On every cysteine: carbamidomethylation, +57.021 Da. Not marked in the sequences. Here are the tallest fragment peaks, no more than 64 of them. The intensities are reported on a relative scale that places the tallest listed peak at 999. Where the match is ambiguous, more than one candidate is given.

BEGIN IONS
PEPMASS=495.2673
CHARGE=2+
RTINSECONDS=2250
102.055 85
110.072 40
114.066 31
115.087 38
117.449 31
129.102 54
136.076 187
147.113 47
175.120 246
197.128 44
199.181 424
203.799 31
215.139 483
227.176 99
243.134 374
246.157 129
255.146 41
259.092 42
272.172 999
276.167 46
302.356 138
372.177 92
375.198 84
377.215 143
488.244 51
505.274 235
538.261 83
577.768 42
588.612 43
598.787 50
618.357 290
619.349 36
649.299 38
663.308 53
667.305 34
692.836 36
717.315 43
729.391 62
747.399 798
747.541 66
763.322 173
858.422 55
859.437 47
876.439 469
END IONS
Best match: IEEIQTTR
Chance of being right: 99%
PTMs: none | Theoretical neutral mass: 988.5189 Da | Precursor mass error: +1.1 ppm | Share of listed intensity explained: 52% | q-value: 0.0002 | Protein match: Glycerol-3-phosphate O-acyltransferase 2 (GPT2, P36148) | Precursor neutral mass: 988.520 Da | Order not shown by the fragments: none
Peak assignments: {"102.055": "immonium E", "175.120": "y1", "215.139": "a2", "243.134": "b2", "259.092": "internal-EE", "276.167": "y2", "372.177": "b3", "377.215": "y3", "488.244": "y4-NH3", "505.274": "y4", "618.357": "y5", "729.391": "y6-H2O", "747.399": "y6", "858.422": "y7-H2O", "876.439": "y7"}

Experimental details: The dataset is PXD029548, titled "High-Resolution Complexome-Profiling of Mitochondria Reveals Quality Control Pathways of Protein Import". The origin of the sample is Saccharomyces cerevisiae. Sample details: material: isolated mitochondria; extract: digitonin-solubilised protein complexes, blue native gel slice; fraction: gel slice 113. Digestion protease: trypsin. Acquisition was done on Orbitrap Exploris 480.